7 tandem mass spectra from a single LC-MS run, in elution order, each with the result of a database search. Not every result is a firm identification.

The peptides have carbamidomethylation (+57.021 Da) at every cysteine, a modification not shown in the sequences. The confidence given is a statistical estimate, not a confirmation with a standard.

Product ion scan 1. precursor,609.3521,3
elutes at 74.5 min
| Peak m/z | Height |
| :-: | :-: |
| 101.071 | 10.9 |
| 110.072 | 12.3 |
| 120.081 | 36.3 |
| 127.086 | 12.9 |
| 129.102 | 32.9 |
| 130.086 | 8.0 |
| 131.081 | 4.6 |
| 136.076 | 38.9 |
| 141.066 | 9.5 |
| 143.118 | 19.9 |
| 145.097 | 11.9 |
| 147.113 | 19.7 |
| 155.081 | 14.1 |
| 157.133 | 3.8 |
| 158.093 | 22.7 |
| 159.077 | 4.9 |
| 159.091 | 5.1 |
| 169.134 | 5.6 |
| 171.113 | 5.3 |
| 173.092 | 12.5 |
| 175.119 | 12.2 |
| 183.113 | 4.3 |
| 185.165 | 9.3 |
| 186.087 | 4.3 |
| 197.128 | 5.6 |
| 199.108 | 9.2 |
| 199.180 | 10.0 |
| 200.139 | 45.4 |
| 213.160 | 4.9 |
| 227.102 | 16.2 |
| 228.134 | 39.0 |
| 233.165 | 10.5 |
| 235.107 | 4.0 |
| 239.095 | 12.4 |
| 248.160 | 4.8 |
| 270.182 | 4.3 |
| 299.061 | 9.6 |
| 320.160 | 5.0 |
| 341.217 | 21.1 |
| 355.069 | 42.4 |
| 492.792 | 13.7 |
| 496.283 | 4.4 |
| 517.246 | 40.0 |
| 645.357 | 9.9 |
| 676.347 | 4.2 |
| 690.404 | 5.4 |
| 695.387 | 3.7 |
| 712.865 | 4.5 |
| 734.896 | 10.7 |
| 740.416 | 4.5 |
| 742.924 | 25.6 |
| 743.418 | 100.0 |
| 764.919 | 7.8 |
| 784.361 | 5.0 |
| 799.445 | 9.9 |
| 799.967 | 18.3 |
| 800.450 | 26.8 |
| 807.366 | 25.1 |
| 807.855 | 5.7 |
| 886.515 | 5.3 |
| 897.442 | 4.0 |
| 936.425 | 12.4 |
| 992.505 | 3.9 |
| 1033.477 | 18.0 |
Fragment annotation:
- y1 +R, 175.119
- y7, 740.416
- y12^2, 645.357
- y14^2 +PV, 743.418
- y15^2 +L, 799.967
- b2 +NL, 228.134
- b3 +L, 341.217
- y1-NH3, 158.093
- a2, 200.139
- imm. H, 110.072
Sequence: NLLPVLAQ[Deamidated]HVAGPSRPR (confidence 60%)

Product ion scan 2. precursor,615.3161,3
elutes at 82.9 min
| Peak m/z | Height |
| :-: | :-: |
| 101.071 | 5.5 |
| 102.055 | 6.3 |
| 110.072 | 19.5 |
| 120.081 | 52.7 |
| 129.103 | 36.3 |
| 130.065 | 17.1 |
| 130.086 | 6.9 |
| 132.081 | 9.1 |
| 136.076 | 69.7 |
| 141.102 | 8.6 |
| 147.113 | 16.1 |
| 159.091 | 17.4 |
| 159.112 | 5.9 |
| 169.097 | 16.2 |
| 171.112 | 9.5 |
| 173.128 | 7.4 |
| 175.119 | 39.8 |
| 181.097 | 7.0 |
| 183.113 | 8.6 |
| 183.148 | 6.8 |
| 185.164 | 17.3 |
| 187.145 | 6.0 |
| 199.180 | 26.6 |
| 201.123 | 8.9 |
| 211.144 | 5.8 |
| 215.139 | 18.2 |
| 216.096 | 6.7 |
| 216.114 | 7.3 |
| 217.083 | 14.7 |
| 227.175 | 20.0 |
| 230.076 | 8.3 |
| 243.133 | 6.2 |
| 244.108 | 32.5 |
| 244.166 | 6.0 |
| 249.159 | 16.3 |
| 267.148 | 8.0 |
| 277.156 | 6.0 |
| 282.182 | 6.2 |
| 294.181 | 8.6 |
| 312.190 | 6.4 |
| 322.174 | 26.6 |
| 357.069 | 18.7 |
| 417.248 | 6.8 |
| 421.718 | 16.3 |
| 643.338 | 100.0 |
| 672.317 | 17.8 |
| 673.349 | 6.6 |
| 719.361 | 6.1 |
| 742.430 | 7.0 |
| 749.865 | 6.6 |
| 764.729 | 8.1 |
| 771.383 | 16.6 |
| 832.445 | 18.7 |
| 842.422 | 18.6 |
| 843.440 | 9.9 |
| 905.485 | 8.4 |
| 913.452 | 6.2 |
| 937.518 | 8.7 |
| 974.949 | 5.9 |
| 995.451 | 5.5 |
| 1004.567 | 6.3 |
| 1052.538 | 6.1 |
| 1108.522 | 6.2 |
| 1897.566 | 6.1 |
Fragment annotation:
- y1 +R, 175.119
- y3 +LE, 417.248
- y5 +PE, 643.338
- y5^2, 322.174
- b6, 672.317
- b7 +V, 771.383
- b8 +A, 842.422
- b8^2, 421.718
- b9 +A, 913.452
- imm. E, 102.055
Sequence: KEGEIDVAASSIPELER as its M+1 isotope (confidence 90%)
Elemental formula: C78H131N21O30
Theoretical neutral mass: 1841.9371 Da
Cleavages seen: 7 of 16
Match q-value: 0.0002
Organism: Mus musculus

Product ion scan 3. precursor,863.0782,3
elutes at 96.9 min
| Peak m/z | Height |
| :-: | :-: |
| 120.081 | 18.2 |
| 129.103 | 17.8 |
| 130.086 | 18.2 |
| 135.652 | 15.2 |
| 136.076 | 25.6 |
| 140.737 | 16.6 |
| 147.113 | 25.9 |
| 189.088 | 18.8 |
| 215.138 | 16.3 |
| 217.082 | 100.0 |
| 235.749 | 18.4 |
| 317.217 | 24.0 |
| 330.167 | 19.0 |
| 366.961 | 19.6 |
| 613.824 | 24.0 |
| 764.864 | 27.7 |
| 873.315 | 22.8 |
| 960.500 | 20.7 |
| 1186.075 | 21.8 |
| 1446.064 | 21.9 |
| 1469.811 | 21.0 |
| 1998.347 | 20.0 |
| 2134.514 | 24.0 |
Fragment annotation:
- y1 +K, 147.113
- y3 +GI, 317.217
- y9, 960.500
- b2 +SE, 217.082
- b3 +L, 330.167
- y1-H2O, 129.103
- y1-NH3, 130.086
- a2, 189.088
- imm. F, 120.081
Sequence: SELEDFELDKSADFSQNTNVGIK as its M+1 isotope (confidence 60%)

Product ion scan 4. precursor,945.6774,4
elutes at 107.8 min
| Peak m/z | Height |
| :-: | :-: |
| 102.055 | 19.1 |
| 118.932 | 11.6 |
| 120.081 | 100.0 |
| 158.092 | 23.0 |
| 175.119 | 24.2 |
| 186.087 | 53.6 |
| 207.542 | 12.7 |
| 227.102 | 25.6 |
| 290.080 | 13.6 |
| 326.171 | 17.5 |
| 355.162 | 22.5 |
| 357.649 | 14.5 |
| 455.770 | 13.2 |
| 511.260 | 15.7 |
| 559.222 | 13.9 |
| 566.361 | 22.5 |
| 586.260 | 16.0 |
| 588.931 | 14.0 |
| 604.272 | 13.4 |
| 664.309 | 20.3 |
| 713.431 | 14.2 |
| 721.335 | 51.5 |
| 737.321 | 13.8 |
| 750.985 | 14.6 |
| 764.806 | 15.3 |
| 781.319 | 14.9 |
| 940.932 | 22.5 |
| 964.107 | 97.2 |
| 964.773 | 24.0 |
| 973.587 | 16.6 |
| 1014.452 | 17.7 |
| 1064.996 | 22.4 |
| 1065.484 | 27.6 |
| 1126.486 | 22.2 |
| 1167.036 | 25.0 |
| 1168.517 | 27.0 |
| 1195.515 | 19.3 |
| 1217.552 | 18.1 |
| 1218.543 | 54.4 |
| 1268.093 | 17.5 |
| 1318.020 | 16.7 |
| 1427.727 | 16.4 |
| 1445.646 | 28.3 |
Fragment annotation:
- y1 +R, 175.119
- y16^2, 940.932
- y17^2 +F, 1014.452
- y18^2 +T, 1064.996
- y20^2 +GF, 1167.036
- y21^2 +T, 1217.552
- y22^2 +T, 1268.093
- b2 +NA, 186.087
- b13, 1445.646
- b5-H2O, 511.260
- a2, 158.092
- internal-PEQ, 355.162
- imm. E, 102.055
- imm. F, 120.081
Sequence: NAETLACEPEQTTGFTFSFFDSATKDEKDATYR as its M+2 isotope (confidence 85%)
Elemental formula: C164H241N41O60S
Theoretical neutral mass: 3776.6788 Da
Cleavages seen: 8 of 32
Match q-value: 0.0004
Organism: Mus musculus

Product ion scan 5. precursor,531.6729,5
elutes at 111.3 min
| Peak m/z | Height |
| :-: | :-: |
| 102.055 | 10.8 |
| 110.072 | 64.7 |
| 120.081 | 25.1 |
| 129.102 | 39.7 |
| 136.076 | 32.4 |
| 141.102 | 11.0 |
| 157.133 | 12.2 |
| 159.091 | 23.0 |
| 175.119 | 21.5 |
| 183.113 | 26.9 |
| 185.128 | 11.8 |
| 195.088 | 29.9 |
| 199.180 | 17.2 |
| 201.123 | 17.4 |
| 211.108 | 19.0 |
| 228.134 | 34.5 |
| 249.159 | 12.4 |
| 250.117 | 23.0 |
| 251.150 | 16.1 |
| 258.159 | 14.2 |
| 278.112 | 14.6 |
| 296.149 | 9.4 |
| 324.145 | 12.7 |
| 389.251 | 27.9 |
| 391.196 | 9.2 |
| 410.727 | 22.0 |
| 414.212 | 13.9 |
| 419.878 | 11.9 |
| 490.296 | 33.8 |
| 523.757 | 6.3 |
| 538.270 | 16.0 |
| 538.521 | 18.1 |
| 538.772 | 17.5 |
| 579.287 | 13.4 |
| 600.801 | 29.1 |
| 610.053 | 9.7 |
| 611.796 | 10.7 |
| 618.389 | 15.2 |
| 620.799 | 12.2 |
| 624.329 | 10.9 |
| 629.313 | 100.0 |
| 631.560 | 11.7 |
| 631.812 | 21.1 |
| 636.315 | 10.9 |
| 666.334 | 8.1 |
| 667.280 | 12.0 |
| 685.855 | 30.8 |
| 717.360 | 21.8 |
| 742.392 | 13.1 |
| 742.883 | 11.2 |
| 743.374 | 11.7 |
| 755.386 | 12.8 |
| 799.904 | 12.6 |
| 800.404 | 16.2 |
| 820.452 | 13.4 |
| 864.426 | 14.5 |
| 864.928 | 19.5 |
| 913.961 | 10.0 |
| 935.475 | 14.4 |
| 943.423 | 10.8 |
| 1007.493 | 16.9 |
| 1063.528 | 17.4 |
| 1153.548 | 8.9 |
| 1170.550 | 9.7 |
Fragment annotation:
- y1 +R, 175.119
- y3 +TL, 389.251
- y4 +T, 490.296
- y5 +K, 618.389
- y7 +SD, 820.452
- y7^2, 410.727
- y8 +D, 935.475
- y9 +Q, 1063.528
- y10^2 +H, 600.801
- y11^2 +G, 629.313
- y11^3, 419.878
- y12^2 +I, 685.855
- y13^2 +L, 742.392
- y14^2 +D, 799.904
- y15^2 +E, 864.426
- y16^2 +V, 913.961
- y18^3 +HW, 717.360
- b2 +LN, 228.134
- b3 +Y, 391.196
- b6^2 +IHW, 414.212
- b9 +VED, 1170.550
- y9-NH3^2, 523.757
- y11-NH3^2, 620.799
- b2-NH3, 211.108
- internal-GH, 195.088
- internal-NY-CO, 250.117
- internal-IH, 251.150
- internal-NY, 278.112
- internal-HW-CO, 296.149
- internal-HW, 324.145
- imm. E, 102.055
- imm. H, 110.072
- imm. Y, 136.076
- imm. W, 159.091
- y14^2+i, 800.404
- y15^2+i, 864.928
Sequence: LNYIHWVEDLIGHQDSDKTTLR as its M+1 isotope (confidence 99%)
Elemental formula: C118H181N33O37
Theoretical neutral mass: 2652.3296 Da
Cleavages seen: 17 of 21
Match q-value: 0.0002
Organism: Mus musculus

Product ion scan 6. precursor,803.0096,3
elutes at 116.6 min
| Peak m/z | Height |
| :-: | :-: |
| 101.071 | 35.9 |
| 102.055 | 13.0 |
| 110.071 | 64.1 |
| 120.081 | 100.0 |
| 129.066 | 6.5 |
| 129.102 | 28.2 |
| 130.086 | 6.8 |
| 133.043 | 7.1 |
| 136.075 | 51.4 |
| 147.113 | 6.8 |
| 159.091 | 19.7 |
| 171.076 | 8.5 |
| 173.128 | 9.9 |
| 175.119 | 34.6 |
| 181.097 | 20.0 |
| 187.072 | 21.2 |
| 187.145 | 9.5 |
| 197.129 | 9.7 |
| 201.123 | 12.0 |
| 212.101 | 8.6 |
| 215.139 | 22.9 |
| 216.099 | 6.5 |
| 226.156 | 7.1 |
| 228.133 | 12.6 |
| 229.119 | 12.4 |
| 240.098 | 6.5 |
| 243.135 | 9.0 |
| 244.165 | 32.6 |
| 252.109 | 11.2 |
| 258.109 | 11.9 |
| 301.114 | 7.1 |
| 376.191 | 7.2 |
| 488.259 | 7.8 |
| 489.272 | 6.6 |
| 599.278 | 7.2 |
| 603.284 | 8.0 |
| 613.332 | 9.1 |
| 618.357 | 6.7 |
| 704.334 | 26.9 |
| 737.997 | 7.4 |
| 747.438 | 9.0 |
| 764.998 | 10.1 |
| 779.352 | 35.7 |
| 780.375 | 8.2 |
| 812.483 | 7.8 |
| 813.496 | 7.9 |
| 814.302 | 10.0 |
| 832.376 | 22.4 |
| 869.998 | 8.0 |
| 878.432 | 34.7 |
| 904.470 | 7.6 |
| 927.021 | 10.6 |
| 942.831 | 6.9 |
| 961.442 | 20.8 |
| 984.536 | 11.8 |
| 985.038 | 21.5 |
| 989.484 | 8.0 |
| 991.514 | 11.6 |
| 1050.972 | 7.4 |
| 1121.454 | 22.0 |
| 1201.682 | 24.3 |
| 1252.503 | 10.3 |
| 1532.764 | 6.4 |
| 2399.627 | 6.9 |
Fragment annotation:
- y1 +R, 175.119
- y4 +NQA, 488.259
- y5 +D, 603.284
- y6 +T, 704.334
- y7 +Q, 832.376
- y8 +E, 961.442
- y9 +C, 1121.454
- y10 +M, 1252.503
- b6, 814.302
- internal-FDIL, 489.272
- imm. Q, 101.071
- imm. E, 102.055
- imm. F, 120.081
- imm. C(cam), 133.043
- imm. Y, 136.075
Sequence: YCDFDILVQMCEQTDNQAR as its M+1 isotope (confidence 98%)
Elemental formula: C99H152N28O36S3
Theoretical neutral mass: 2405.0086 Da
Cleavages seen: 9 of 18
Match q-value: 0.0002
Organism: Mus musculus

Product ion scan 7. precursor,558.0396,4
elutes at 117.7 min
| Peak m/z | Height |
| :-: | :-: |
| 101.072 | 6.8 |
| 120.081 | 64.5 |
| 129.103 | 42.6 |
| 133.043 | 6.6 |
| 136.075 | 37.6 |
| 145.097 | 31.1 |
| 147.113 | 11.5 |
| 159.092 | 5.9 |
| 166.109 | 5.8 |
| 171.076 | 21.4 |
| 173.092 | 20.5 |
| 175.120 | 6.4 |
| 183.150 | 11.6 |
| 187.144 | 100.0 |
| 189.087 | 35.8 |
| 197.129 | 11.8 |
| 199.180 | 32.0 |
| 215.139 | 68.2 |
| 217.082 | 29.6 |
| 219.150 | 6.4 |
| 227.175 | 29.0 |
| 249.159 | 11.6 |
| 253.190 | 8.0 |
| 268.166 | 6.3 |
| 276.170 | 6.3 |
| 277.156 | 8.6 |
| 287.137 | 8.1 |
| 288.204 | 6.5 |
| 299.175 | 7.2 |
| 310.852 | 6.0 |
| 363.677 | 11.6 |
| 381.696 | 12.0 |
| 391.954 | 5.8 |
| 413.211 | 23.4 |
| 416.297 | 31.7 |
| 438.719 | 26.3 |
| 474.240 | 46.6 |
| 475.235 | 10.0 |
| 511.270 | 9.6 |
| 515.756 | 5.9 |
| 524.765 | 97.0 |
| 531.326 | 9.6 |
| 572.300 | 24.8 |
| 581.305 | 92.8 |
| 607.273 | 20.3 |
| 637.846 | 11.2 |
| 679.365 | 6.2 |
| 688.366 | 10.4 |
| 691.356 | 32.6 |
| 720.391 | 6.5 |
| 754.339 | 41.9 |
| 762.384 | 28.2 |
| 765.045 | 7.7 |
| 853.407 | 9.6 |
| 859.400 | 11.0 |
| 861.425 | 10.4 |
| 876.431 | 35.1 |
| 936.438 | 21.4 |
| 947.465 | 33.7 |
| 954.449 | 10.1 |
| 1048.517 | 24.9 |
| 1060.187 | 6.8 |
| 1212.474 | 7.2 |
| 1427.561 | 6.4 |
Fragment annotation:
- y1 +K, 147.113
- y3 +IR, 416.297
- y4 +D, 531.326
- y5 +C, 691.356
- y6 +A, 762.384
- y6^2, 381.696
- y7 +N, 876.431
- y7^2, 438.719
- y8 +A, 947.465
- y8^2, 474.240
- y9 +T, 1048.517
- y9^2, 524.765
- y10^2 +L, 581.305
- y11^2 +L, 637.846
- y12^2 +T, 688.366
- b2 +TD, 217.082
- b5 +FKD, 607.273
- b6 +F, 754.339
- b7 +V, 853.407
- b8 +T, 954.449
- y1-H2O, 129.103
- y7-NH3, 859.400
- y9-H2O^2, 515.756
- y10-H2O^2, 572.300
- y12-H2O^2, 679.365
- b8-H2O, 936.438
- a2, 189.087
- internal-TA-CO, 145.097
- internal-TA, 173.092
- internal-TL-CO, 187.144
- internal-TL-H2O, 197.129
- internal-LL-CO, 199.180
- internal-TL, 215.139
- internal-LL, 227.175
- internal-FK, 276.170
- internal-TAN, 287.137
- imm. F, 120.081
- imm. C(cam), 133.043
Sequence: TDFKDFVTLLTANACDIRK as its M+1 isotope (confidence 99%)
Elemental formula: C98H158N26O31S
Theoretical neutral mass: 2227.1307 Da
Cleavages seen: 14 of 18
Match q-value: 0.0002
Organism: Mus musculus

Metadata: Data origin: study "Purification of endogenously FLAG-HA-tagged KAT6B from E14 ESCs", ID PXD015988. The sample analysed here came from Mus musculus. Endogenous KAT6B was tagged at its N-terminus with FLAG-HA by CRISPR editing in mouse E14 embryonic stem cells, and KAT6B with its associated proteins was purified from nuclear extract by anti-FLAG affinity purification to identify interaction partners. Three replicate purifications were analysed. Nuclear extract, anti-FLAG bead pull-down, 3xFLAG peptide elution, SDS-PAGE, in-gel trypsin digestion, StageTip cleanup; nanoLC on 50 cm EASY-Spray column, Orbitrap Fusion Lumos DDA with HCD and ion trap MS2. The sample: strain: E14 embryonic stem cells; material: nuclear extract; genotype: endogenous N-terminal FLAG-HA-tagged Kat6b; treatment: FLAG affinity purification, bait KAT6B; extract: anti-FLAG pull-down eluate, in-gel trypsin digest. Proteins were proteolysed with trypsin. These are HCD spectra acquired on Orbitrap Fusion Lumos.